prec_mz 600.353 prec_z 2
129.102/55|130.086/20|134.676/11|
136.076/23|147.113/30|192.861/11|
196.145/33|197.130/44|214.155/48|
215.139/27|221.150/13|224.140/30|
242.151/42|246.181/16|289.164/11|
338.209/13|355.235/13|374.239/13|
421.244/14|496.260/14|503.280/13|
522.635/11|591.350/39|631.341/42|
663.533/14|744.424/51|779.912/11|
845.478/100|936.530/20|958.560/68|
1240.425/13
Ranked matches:
1) QLITLQEQVK [0.99]
Mods: none | Monoisotopic mass: 1198.6921 Da | Matched intensity: 77% | Backbone bonds with an ion: 8 of 9 | Source protein: Phosphoinositide 3-kinase adapter protein 1 (Pik3ap1, Q9EQ32) | Precursor neutral mass: 1198.691 Da
Peaks accounted for: 129.102 -> y(1)-H2O, 130.086 -> y(1)-NH3, 147.113 -> y(1), 197.130 -> int IT-H2O, 214.155 -> a(2), 215.139 -> int IT, 224.140 -> b(2)-H2O, 242.151 -> b(2), 246.181 -> y(2), 338.209 -> b(3)-NH3, 355.235 -> b(3), 374.239 -> y(3), 503.280 -> y(4), 591.350 -> precursor-H2O++, 631.341 -> y(5), 744.424 -> y(6), 845.478 -> y(7), 958.560 -> y(8)

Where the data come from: Species: Mus musculus. For digestion, trypsin was used. MS instrument: Orbitrap Exploris 480 | fragmentation: HCD.